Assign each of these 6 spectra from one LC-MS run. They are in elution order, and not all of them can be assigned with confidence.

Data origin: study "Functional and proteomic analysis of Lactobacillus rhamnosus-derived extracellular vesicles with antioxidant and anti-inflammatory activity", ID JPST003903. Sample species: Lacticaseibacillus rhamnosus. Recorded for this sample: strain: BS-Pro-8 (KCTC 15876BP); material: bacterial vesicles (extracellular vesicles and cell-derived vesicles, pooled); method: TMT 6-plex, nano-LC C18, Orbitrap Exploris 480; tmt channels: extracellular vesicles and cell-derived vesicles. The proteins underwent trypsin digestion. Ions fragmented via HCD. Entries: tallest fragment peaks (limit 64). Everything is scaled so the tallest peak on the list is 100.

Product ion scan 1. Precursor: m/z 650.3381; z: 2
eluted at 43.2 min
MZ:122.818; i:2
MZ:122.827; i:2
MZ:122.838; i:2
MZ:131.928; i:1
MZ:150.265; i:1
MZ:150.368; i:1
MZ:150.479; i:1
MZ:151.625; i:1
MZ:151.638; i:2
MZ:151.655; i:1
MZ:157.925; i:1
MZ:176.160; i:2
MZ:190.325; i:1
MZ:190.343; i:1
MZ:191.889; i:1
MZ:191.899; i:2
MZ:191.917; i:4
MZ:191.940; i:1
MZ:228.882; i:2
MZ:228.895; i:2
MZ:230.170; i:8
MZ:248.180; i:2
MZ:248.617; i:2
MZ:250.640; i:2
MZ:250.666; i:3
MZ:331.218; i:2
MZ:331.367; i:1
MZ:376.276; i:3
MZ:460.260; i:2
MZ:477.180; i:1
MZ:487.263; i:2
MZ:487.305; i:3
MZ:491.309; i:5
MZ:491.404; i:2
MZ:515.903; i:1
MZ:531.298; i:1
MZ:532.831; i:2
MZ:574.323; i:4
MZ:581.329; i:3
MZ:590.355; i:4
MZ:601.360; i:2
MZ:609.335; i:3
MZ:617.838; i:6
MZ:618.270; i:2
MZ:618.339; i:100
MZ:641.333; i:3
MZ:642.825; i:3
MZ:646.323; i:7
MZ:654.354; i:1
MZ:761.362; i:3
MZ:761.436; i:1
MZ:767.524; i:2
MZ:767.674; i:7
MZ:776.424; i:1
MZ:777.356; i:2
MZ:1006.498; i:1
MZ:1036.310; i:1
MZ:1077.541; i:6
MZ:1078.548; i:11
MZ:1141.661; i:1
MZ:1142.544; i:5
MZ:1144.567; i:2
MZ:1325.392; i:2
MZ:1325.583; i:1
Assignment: [+229.1629]-TEADMM[+15.9949]K[+229.1629] (moderate, 70%) / [+229.1629]-TEADM[+15.9949]MK[+229.1629] (very weak, 20%)
Protein: DNA-directed RNA polymerase subunit alpha (rpoA, A0A0E3CQ94)
Labelled peaks, assuming the first: 230.17 -> cleaved tag, 331.22 -> b1, 376.28 -> y1, 460.26 -> b2, 531.30 -> b3, 590.36 -> y3-CH4SO, 618.34 -> prec-CH4SO 2+, 641.33 -> prec-H2O 2+, 646.32 -> b4, 654.35 -> y3

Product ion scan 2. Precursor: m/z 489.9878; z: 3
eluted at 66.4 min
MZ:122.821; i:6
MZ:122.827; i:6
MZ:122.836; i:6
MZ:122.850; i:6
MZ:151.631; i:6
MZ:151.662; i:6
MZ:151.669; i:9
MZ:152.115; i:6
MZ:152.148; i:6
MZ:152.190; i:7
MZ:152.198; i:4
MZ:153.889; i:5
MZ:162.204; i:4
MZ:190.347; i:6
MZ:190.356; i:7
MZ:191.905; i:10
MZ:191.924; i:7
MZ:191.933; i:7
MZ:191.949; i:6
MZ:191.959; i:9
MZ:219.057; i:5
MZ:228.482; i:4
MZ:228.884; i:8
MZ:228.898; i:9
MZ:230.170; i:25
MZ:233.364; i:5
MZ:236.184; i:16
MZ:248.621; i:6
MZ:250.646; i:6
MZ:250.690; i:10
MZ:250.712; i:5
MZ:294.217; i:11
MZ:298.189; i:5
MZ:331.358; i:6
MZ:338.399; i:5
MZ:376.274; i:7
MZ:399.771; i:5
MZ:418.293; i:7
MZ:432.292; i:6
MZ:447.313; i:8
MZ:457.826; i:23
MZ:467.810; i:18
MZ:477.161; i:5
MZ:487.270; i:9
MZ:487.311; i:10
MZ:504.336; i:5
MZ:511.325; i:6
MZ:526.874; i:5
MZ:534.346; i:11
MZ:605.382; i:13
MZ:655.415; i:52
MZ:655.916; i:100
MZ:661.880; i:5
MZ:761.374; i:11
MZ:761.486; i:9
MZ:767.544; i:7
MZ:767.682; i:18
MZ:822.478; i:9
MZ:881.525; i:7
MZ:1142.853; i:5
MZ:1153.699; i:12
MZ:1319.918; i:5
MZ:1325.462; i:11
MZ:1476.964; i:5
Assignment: [+229.1629]-K[+229.1629]YLASAK[+229.1629] (weak, 45%) / [+229.1629]-K[+229.1629]YIASAK[+229.1629] (weak, 45%)
Labelled peaks, assuming the first: 230.17 -> cleaved tag, 294.22 -> b1 2+, 376.27 -> y1, 432.29 -> b3 2+, 447.31 -> y2, 467.81 -> b4 2+, 511.33 -> b5 2+, 534.35 -> y3, 605.38 -> y4, 881.53 -> y6

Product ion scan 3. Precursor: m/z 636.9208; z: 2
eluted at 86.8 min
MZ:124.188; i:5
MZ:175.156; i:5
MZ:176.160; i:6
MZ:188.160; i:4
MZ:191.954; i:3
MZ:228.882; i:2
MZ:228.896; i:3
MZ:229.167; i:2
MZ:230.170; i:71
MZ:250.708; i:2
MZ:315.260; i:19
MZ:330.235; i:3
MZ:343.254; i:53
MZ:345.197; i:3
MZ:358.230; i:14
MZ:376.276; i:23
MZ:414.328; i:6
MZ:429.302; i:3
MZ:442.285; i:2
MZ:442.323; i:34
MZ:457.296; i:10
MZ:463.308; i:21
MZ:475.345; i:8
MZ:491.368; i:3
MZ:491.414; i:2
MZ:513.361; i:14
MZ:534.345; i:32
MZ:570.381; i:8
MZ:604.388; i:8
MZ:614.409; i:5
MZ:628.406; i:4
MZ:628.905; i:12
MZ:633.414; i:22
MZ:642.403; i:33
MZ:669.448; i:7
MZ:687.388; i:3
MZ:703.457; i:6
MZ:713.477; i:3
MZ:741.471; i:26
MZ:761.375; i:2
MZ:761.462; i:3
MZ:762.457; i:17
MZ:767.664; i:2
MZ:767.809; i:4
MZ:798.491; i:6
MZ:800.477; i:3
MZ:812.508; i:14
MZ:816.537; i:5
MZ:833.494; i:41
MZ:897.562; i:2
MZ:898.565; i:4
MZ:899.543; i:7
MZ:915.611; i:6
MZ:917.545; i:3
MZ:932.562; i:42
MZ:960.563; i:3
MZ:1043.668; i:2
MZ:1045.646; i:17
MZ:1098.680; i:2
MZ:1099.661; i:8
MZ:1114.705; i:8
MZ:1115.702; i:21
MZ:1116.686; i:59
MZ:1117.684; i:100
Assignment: [+229.1629]-QVLVEVK[+229.1629] (strong, 90%)
Modifications: a TMT 6/10/11-plex tag on the N-terminus and a TMT 6/10/11-plex tag on K7 | Chemical formula: C53[13C]8H107N11[15N]2O15 | Calculated monoisotopic mass: 1271.8219 Da | Protein: Glutamine--fructose-6-phosphate aminotransferase [isomerizing] (glmS, A0AAP8J3B0)
Labelled peaks: 230.17 -> cleaved tag, 330.24 -> a1, 358.23 -> b1, 376.28 -> y1, 429.30 -> a2, 457.30 -> b2, 475.35 -> y2, 570.38 -> b3, 604.39 -> y3, 628.41 -> prec-NH3 2+, 669.45 -> b4, 703.46 -> y4, 798.49 -> b5, 816.54 -> y5, 897.56 -> b6, 915.61 -> y6

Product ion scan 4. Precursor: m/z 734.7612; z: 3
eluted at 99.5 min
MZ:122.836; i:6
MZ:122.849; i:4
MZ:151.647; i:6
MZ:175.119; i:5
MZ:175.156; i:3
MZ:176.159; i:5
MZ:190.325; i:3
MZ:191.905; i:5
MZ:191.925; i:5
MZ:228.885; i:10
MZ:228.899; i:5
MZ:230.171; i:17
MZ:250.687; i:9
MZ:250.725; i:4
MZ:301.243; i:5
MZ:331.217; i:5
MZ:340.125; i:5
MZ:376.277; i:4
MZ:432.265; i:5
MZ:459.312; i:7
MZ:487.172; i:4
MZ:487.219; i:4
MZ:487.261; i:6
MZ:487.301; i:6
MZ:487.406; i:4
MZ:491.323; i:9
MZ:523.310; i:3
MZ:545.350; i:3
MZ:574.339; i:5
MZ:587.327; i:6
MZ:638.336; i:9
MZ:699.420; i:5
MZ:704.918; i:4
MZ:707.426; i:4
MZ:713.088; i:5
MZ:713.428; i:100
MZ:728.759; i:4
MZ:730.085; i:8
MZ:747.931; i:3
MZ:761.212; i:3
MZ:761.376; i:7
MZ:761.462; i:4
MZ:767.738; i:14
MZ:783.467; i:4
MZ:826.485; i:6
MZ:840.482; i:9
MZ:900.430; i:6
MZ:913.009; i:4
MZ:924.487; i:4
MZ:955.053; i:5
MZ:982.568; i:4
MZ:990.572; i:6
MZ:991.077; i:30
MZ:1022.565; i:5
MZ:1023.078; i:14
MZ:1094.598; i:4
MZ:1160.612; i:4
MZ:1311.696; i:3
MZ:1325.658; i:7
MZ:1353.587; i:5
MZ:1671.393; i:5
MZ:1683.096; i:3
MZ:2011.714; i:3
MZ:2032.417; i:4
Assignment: [+229.1629]-TTLYSEVALK[+229.1629]DM[+15.9949]K[+229.1629] (strong, 90%)
Modifications: a TMT 6/10/11-plex tag on the N-terminus, a TMT 6/10/11-plex tag on K10, oxidation on M12 and a TMT 6/10/11-plex tag on K13 | Chemical formula: C90[13C]12H171N18[15N]3O29S | Calculated monoisotopic mass: 2201.2586 Da | Protein: Foldase protein PrsA (prsA, A0AAX0K1Y8)
Labelled peaks: 230.17 -> cleaved tag, 331.22 -> b1, 376.28 -> y1, 432.27 -> b2, 459.31 -> y2-CH4SO, 523.31 -> y2, 545.35 -> b3, 574.34 -> y3-CH4SO, 638.34 -> y3, 713.43 -> prec-CH4SO 3+, 728.76 -> prec-H2O 3+, 747.93 -> y9 2+, 840.48 -> b11 2+, 924.49 -> b6, 1094.60 -> b8

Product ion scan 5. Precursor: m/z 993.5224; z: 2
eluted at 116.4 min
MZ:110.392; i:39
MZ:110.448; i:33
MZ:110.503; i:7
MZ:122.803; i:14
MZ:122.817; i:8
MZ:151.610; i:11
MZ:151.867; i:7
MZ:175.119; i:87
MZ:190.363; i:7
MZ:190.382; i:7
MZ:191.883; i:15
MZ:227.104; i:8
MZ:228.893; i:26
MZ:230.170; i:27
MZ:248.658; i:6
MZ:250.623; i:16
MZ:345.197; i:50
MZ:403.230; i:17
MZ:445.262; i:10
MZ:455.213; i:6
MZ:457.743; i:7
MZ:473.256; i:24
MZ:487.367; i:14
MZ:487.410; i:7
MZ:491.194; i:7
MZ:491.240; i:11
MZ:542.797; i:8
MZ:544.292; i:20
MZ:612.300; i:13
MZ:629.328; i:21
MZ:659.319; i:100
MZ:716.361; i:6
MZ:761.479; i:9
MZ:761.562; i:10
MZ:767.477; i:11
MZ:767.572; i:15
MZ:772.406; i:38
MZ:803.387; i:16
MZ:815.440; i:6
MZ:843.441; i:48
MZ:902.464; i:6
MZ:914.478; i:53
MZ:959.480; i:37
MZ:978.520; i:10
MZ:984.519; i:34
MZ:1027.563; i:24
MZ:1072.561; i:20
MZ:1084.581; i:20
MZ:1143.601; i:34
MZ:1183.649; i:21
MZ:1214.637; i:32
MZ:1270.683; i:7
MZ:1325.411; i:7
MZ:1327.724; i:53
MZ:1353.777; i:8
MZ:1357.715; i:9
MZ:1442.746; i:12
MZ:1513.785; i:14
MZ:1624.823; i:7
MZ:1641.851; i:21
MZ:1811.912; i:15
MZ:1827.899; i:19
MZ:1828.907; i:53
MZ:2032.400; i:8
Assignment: [+229.1629]-DQADLAALGVSSPELDR (very strong, 99%)
Modifications: a TMT 6/10/11-plex tag on the N-terminus | Chemical formula: C81[13C]4H141N22[15N]O31 | Calculated monoisotopic mass: 1985.0268 Da
Labelled peaks: 175.12 -> y1, 227.10 -> internal PE, 230.17 -> cleaved tag, 345.20 -> b1, 403.23 -> y3, 445.26 -> a2, 455.21 -> internal PELD, 473.26 -> b2, 544.29 -> b3, 612.30 -> y5-NH3, 629.33 -> y5, 659.32 -> b4, 716.36 -> y6, 772.41 -> b5, 803.39 -> y7, 843.44 -> b6, 902.46 -> y8, 914.48 -> b7, 959.48 -> y9, 984.52 -> prec-H2O 2+, 1027.56 -> b8, 1072.56 -> y10, 1084.58 -> b9, 1143.60 -> y11, 1183.65 -> b10, 1214.64 -> y12, 1270.68 -> b11, 1327.72 -> y13, 1357.72 -> b12, 1442.75 -> y14, 1513.79 -> y15, 1624.82 -> y16-NH3, 1641.85 -> y16, 1811.91 -> b16

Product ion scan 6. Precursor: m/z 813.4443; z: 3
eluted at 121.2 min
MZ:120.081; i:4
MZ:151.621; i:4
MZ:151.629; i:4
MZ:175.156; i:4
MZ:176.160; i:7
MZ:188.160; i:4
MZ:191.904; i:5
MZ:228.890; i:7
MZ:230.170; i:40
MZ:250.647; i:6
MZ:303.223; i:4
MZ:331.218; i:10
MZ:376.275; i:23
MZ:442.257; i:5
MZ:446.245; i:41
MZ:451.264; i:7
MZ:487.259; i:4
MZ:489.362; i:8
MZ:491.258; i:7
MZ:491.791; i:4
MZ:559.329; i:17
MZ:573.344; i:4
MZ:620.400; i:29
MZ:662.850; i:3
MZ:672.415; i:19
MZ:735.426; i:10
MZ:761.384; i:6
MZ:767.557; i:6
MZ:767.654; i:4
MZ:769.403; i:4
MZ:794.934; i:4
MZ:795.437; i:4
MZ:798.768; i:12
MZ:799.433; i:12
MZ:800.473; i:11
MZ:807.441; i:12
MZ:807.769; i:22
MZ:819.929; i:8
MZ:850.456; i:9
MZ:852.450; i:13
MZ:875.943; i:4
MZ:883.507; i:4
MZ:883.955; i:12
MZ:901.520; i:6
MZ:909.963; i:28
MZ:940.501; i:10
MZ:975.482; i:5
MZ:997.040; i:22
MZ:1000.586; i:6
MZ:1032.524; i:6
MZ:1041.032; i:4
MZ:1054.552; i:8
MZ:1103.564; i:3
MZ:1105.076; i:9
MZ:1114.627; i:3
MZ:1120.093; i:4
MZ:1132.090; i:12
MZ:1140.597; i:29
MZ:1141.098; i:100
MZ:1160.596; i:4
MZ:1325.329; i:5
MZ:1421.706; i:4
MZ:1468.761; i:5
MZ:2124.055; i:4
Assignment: [+229.1629]-TDLIQTVNFGNRDDMIK[+229.1629] (very strong, 99%)
Modifications: a TMT 6/10/11-plex tag on the N-terminus and a TMT 6/10/11-plex tag on K17 | Chemical formula: C100[13C]8H178N26[15N]2O33S | Calculated monoisotopic mass: 2437.3041 Da
Labelled peaks: 120.08 -> imm. F, 230.17 -> cleaved tag, 303.22 -> a1, 331.22 -> b1, 376.28 -> y1, 446.25 -> b2, 489.36 -> y2, 559.33 -> b3, 620.40 -> y3, 662.85 -> y9 2+, 672.42 -> b4, 735.43 -> y4, 769.40 -> y11 2+, 794.93 -> b12 2+, 795.44 -> b12 2+ 13C, 800.47 -> b5, 807.44 -> prec-H2O 3+, 807.77 -> prec-NH3 3+, 819.93 -> y12 2+, 850.46 -> y5, 852.45 -> b13 2+, 883.51 -> b6-H2O, 883.96 -> y13 2+, 901.52 -> b6, 909.96 -> b14 2+, 940.50 -> y14 2+, 975.48 -> b15 2+, 997.04 -> y15 2+, 1000.59 -> b7, 1054.55 -> y16 2+, 1103.56 -> y7-NH3, 1114.63 -> b8, 1160.60 -> y8-NH3, 1421.71 -> y10-NH3